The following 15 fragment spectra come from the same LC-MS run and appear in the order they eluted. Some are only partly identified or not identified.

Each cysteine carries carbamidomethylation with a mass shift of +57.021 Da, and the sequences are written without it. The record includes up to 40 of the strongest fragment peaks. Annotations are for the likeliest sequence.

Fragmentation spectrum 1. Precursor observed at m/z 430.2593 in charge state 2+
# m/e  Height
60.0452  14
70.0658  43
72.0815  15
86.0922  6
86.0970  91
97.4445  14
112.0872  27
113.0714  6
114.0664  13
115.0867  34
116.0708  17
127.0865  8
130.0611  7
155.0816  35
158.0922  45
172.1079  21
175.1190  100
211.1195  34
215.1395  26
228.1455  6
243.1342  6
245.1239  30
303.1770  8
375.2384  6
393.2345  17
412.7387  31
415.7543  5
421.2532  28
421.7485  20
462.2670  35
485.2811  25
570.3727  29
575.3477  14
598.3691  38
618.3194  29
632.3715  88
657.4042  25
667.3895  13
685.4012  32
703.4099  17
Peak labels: 60.0452: imm. S, 86.0970: imm. L/I, 112.0872: imm. R-17, 158.0922: y1-17, 175.1190: y1, 211.1195: b2-17, 228.1455: b2, 245.1239: y2-17, 375.2384: y3, 393.2345: y7-17^2, 421.2532: prec-18^2, 421.7485: prec-17^2, 462.2670: y4, 485.2811: b5, 570.3727: a6, 575.3477: y5, 598.3691: b6, 632.3715: y6, 657.4042: a7, 667.3895: b7-18, 685.4012: b7
Candidates:
1) GR[+14.0157]GLSLSR, high

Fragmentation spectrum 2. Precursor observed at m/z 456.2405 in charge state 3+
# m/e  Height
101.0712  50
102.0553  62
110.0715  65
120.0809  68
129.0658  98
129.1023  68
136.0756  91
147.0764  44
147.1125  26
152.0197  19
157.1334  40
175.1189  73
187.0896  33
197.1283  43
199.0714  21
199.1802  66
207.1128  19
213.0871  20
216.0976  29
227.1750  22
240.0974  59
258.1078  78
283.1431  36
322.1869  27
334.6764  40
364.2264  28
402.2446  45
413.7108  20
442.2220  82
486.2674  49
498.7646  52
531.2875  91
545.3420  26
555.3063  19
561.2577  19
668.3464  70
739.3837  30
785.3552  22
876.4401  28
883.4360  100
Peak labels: 101.0712: imm. Q, 102.0553: a1, 110.0715: imm. H, 175.1189: y1, 199.1802: int LL-28, 216.0976: int GSA, 227.1750: int LL, 240.0974: b2-18, 258.1078: b2, 334.6764: y5^2, 402.2446: y3, 413.7108: y7^2, 442.2220: y8^2, 498.7646: y9^2, 531.2875: y4, 555.3063: y10^2, 668.3464: y5, 739.3837: y6, 883.4360: y8
Candidates:
1) [+42.0106]-SQLLGSAHEVQR, high

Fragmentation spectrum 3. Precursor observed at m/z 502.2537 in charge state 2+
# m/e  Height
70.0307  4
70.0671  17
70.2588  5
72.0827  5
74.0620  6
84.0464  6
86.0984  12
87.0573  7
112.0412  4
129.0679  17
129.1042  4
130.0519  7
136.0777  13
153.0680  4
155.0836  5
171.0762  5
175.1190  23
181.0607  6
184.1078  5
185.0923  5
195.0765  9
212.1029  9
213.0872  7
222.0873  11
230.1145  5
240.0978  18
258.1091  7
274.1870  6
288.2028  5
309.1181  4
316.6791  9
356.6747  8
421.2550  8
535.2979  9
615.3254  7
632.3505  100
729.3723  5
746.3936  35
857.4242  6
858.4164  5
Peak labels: 70.0671: imm. P, 72.0827: imm. V, 129.0679: a1, 175.1190: y1, 184.1078: int NP-28, 212.1029: int NP, 230.1145: a2, 240.0978: b2-18, 258.1091: b2, 274.1870: y2, 316.6791: y5^2, 421.2550: y3, 535.2979: y4, 615.3254: y5-17, 632.3505: y5, 729.3723: y6-17, 746.3936: y6
Candidates:
1) [+42.0106]-NTNPNFVR, high

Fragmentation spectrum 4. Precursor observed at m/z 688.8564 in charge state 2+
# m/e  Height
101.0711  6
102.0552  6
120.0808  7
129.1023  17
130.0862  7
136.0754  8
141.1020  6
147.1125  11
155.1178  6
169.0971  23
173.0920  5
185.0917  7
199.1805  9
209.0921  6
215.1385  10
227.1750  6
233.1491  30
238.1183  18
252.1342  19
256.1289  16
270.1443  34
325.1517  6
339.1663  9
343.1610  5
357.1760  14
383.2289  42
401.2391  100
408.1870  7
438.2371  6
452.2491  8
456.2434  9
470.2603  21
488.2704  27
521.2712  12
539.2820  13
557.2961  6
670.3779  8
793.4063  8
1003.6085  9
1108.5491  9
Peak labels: 101.0711: imm. Q, 102.0552: imm. E, 120.0808: imm. F, 129.1023: y1-18, 130.0862: y1-17, 147.1125: y1, 252.1342: b2-17, 438.2371: y7-17^2, 488.2704: y8-18^2, 793.4063: y6, 1108.5491: y9
Candidates:
1) [+26.0157]-NKDTVFEEQIK, very low

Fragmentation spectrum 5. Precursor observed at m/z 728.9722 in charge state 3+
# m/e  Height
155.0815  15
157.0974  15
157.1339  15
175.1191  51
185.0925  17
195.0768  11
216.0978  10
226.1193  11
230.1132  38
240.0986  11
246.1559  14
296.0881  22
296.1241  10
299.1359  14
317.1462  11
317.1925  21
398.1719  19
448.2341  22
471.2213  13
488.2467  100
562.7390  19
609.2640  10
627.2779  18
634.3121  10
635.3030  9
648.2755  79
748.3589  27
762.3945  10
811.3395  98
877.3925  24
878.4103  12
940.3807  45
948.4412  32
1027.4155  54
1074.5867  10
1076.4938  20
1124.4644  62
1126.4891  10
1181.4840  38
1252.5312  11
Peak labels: 155.0815: int GP, 157.0974: int PS-28, 175.1191: y1, 185.0925: int PS, 216.0978: int QS, 226.1193: int AGP, 230.1132: b2, 299.1359: b3-18, 317.1462: b3, 398.1719: int SFY, 471.2213: y4-17, 488.2467: y4, 562.7390: y9^2, 609.2640: b5-18, 627.2779: b5, 648.2755: y5, 811.3395: y6, 940.3807: y7, 1027.4155: y8, 1124.4644: y9, 1181.4840: y10, 1252.5312: y11
Candidates:
1) TQSFYMSSAGPSEYCPSER selected as M+1, very high

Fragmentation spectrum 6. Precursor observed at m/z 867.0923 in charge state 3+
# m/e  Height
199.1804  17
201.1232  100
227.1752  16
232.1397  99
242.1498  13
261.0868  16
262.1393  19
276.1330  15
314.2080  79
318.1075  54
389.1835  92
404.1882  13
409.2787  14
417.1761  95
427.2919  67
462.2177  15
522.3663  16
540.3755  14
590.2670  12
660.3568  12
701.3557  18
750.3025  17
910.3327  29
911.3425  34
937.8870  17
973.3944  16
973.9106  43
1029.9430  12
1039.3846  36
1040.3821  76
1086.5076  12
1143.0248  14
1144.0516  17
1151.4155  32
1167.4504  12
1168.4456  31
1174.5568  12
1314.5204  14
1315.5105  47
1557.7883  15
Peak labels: 201.1232: b2, 232.1397: y2, 314.2080: b3, 404.1882: y4, 409.2787: b4-18, 427.2919: b4, 522.3663: b5-18, 540.3755: b5, 937.8870: y17^2, 973.3944: y18^2, 1029.9430: y19^2, 1143.0248: y21^2
Candidates:
1) TVILLLAHGSRDEVNETCGEGDGR selected as M+1, high

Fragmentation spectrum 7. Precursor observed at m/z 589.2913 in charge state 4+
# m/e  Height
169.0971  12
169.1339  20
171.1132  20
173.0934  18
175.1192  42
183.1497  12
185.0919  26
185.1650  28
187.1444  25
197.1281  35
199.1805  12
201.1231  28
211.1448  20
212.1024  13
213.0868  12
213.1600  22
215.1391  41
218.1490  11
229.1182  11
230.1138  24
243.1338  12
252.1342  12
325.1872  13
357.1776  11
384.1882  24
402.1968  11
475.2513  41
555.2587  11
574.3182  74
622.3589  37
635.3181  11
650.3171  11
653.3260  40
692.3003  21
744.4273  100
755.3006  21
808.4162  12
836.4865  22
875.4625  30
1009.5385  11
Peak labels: 169.0971: int AP, 171.1132: int GL, 173.0934: int TA, 185.1650: int LV-28, 201.1231: y2-17, 212.1024: b2-18, 213.0868: b2-17, 213.1600: int LV, 218.1490: y2, 229.1182: int VE, 230.1138: b2, 357.1776: int VEQ, 384.1882: b4-18, 402.1968: b4, 475.2513: y4, 574.3182: y5, 653.3260: b7-18, 744.4273: y7, 875.4625: y8
Candidates:
1) QTTAPATMSTAASGTTMGLVEQAK selected as M+1, high

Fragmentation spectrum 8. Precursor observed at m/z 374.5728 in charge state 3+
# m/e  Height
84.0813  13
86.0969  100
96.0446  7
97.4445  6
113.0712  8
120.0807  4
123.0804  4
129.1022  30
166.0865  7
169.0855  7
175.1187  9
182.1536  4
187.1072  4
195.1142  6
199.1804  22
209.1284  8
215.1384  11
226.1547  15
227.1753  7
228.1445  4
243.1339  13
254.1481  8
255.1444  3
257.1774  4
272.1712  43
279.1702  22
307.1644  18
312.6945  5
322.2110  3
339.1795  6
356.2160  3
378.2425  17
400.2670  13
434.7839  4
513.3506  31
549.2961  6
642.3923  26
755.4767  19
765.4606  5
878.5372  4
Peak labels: 84.0813: imm. K-17, 86.0969: imm. L/I, 113.0712: a1, 175.1187: y1, 199.1804: int LI-28, 215.1384: int LE-28, 226.1547: a2, 227.1753: int LI, 243.1339: int LE, 254.1481: b2, 255.1444: y2-17, 257.1774: y4^2, 272.1712: y2, 312.6945: y5-18^2, 356.2160: int ILE, 378.2425: y6^2, 400.2670: y3, 434.7839: y7^2, 513.3506: y4, 642.3923: y5, 755.4767: y6
Candidates:
1) [+26.0157]-NLILELKPR, high

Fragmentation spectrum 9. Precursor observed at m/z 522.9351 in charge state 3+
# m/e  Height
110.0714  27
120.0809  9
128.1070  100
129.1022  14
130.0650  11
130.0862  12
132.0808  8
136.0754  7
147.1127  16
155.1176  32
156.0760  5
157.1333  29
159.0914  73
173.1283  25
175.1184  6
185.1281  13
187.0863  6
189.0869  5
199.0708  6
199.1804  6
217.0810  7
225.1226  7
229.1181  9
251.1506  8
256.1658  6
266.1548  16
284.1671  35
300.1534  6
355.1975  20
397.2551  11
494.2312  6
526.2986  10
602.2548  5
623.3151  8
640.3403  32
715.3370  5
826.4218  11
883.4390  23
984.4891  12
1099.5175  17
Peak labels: 110.0714: imm. H, 128.1070: a1, 129.1022: y1-18, 130.0862: y1-17, 147.1127: y1, 157.1333: int AL-28, 159.0914: imm. W, 185.1281: int AL, 189.0869: int DT-28, 199.0708: int DT-18, 217.0810: int DT, 229.1181: int LD, 251.1506: int LH, 256.1658: a2, 300.1534: int ALD, 355.1975: b3, 397.2551: y3, 526.2986: y4, 623.3151: y5-17, 640.3403: y5, 826.4218: y6, 883.4390: y7, 984.4891: y8, 1099.5175: y9
Candidates:
1) [+42.0106]-LQALDTGWNELHK, high

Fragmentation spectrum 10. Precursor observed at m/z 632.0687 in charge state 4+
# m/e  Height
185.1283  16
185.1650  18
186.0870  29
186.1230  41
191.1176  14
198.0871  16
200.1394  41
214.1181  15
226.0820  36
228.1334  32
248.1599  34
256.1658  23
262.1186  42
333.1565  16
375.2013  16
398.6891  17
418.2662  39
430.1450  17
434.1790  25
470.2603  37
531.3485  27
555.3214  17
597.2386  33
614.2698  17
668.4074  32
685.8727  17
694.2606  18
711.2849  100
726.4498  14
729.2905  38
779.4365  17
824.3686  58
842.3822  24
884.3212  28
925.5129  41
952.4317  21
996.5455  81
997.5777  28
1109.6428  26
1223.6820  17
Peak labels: 185.1283: int LA, 186.0870: int NA, 200.1394: int NL-28, 226.0820: b2-18, 228.1334: int NL, 248.1599: y2, 262.1186: int FN, 333.1565: int NAF, 375.2013: int FNL, 418.2662: y4, 434.1790: b4-18, 531.3485: y5, 555.3214: y10^2, 597.2386: b5-18, 668.4074: y6, 685.8727: y12^2, 711.2849: b6-18, 729.2905: b6, 779.4365: y7-17, 824.3686: b7-18, 842.3822: b7, 925.5129: y8, 952.4317: b8-18, 996.5455: y9, 1109.6428: y10, 1223.6820: y11
Candidates:
1) [+42.0106]-SNAHYNLQNAFNLAEQHLGLTK, high

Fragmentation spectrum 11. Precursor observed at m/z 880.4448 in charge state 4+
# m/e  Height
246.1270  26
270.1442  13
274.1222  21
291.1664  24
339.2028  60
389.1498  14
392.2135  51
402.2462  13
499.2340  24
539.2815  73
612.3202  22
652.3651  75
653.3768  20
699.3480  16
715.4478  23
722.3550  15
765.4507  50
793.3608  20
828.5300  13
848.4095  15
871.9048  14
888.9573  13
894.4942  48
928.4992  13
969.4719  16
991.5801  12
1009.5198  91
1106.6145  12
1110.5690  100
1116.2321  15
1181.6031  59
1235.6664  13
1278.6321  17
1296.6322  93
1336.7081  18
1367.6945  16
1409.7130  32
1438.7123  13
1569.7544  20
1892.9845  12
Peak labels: 246.1270: int CI-28, 270.1442: b3, 274.1222: int CI, 291.1664: y3, 339.2028: int PLQ, 389.1498: int CLD, 392.2135: y4, 499.2340: int PLQC, 539.2815: y5, 612.3202: int PLQCI, 652.3651: y6, 699.3480: int PLQCIS, 765.4507: y7, 894.4942: y8, 1009.5198: y9, 1110.5690: y10, 1181.6031: y11, 1278.6321: y12-18, 1296.6322: y12, 1409.7130: y13, 1569.7544: y14, 1892.9845: y17
Candidates:
1) TAPLQCISMAEGHTKPILCLDATDELLFTGSK selected as M+1, high

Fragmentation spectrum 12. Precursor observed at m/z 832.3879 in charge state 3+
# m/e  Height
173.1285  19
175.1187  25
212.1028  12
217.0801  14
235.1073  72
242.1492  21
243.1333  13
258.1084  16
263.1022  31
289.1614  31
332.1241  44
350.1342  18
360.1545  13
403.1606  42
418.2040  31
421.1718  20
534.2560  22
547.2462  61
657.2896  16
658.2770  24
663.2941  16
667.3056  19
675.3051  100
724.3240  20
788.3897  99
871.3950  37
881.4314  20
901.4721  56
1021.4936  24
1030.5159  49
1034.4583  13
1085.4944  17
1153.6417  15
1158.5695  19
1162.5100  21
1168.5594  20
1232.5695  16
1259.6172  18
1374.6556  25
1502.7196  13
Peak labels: 175.1187: y1, 667.3056: y5, 724.3240: b6, 871.3950: b7, 881.4314: y7, 1021.4936: y9-64, 1034.4583: b8, 1085.4944: y9, 1162.5100: b9, 1168.5594: y10-64, 1232.5695: y10
Candidates:
1) HLSQEEFYQVFGM[+15.9949]TISEFER selected as M+2, high

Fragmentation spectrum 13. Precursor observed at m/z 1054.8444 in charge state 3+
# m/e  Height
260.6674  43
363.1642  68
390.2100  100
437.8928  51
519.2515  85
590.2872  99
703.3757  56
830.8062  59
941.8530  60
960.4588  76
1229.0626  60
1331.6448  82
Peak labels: 363.1642: b3, 390.2100: y3, 519.2515: y4, 590.2872: y5, 703.3757: y6, 960.4588: y8, 1331.6448: y11
Candidates:
1) TNFMYQVDTLKDM[+15.9949]LLELEEQLAESQR selected as M+2, low
2) TNFM[+15.9949]YQVDTLKDMLLELEEQLAESQR selected as M+2, very low
Same sequence; the site is what is uncertain.

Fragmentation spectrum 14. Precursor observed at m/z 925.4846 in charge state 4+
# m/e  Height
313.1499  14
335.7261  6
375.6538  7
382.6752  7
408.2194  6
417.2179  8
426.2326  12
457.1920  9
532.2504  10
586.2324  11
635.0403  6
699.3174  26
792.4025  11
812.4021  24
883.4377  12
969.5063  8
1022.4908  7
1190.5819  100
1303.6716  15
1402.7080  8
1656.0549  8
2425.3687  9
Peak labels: 313.1499: b4-18, 417.2179: y3, 426.2326: b5-18, 457.1920: int PETE, 532.2504: y4, 586.2324: int PETEE, 699.3174: int PETEEL, 792.4025: y6, 1022.4908: y8, 1190.5819: y10, 1303.6716: y11, 1402.7080: y12
Candidates:
1) ATASIPETEELIAPGTPIQFDIVLPATEFLDQNR selected as M+2, low

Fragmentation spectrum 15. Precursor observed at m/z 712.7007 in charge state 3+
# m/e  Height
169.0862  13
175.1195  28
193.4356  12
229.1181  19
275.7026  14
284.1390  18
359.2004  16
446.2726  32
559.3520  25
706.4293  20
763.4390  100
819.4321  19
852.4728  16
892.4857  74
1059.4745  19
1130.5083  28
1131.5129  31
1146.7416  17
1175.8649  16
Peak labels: 175.1195: y1, 229.1181: b2, 446.2726: y4, 559.3520: y5, 706.4293: y6, 763.4390: y7, 892.4857: y8, 1059.4745: b9, 1130.5083: b10, 1131.5129: b10 13C
Candidates:
1) VEMREDALDALEGFLASLR selected as M+1, very high

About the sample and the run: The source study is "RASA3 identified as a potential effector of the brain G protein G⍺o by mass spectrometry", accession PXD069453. Origin (species): Mus musculus. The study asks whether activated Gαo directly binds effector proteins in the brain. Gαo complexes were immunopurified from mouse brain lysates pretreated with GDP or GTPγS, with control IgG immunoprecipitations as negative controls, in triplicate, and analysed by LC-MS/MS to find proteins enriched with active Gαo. Digestion enzyme: trypsin. Data were collected with HCD fragmentation on Q Exactive Plus.